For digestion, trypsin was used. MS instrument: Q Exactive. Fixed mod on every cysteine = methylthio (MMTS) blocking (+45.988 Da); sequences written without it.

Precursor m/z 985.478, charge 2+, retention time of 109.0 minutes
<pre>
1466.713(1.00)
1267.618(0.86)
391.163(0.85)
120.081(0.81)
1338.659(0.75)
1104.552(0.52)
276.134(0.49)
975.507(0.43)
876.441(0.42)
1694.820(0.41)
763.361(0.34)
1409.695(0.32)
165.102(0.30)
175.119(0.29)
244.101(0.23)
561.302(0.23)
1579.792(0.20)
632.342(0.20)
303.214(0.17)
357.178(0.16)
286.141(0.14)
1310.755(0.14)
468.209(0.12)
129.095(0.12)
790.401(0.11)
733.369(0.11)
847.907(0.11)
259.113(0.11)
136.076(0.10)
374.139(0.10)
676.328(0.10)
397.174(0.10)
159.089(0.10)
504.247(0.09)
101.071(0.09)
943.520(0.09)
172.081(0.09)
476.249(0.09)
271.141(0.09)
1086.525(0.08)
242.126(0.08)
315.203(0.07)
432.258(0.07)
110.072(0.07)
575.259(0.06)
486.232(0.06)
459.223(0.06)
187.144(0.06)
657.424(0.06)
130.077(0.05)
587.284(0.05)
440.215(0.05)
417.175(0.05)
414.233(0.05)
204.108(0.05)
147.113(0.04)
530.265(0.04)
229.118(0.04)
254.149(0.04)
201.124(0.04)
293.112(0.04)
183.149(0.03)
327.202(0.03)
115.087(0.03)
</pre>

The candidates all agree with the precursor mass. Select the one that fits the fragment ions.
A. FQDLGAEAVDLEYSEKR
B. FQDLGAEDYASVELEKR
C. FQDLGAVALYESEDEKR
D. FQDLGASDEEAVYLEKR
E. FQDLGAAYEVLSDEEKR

Answer: E
Matched b and y fragment ions: 13 for A, 13 for B, 15 for C, 13 for D and 20 for E.

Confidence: 0.99
Assignments: y1 = 175.119; y2 = 303.214; y3 = 432.258; y4 = 561.302; y5 = 676.328; y6 = 763.361; y7 = 876.441; y8 = 975.507; y9 = 1104.552; y10 = 1267.618; y11 = 1338.659; y12 = 1409.695; y13 = 1466.713; y14 = 1579.792; y14++ = 790.401; y15 = 1694.820; y15++ = 847.907; b2 = 276.134; b3 = 391.163; b4 = 504.247; b3-NH3 = 374.139; b4-H2O = 486.232; a4 = 476.249; LS internal = 201.124; DL internal = 229.118; DLG internal = 286.141; YE internal = 293.112; QDL internal = 357.178; imm. Q = 101.071; imm. F = 120.081; imm. Y = 136.076